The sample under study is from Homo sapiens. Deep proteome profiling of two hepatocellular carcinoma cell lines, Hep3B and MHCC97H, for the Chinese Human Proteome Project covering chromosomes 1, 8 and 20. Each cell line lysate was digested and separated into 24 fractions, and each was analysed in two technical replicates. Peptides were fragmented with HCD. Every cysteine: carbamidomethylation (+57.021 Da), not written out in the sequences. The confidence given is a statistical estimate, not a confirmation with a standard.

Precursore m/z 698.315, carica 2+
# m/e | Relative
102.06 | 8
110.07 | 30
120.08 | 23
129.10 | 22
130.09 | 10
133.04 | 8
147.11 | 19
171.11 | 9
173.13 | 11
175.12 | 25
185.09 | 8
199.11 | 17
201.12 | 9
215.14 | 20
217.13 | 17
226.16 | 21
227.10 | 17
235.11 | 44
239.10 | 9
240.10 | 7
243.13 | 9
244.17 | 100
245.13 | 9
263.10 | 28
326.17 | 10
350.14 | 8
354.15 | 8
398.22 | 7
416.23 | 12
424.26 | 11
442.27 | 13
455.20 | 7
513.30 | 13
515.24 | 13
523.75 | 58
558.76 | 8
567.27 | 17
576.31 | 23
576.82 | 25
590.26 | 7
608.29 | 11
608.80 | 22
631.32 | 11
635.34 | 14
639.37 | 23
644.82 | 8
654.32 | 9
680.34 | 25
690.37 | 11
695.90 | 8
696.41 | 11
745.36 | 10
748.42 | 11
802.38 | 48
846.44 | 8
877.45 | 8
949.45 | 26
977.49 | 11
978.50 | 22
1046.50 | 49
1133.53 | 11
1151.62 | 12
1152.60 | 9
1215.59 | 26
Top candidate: DFSPFGNSQGPSR 99%
PTMs: none
Chemical formula: C60H86N18O21
Monoisotopic mass: 1394.6215 Da
Measured neutral mass: 1394.615 Da
Peak labels: y10++ at 523.75; y10 at 1046.50; y8 at 802.38; a2 at 235.11; b2 at 263.10; y9 at 949.45; y1 at 175.12; immonium F at 120.08; y11++ at 567.27; y10-NH3++ at 515.24; y4 at 416.23; y6 at 631.32; y11 at 1133.53; y7 at 745.36; b3 at 350.14; y11-NH3++ at 558.76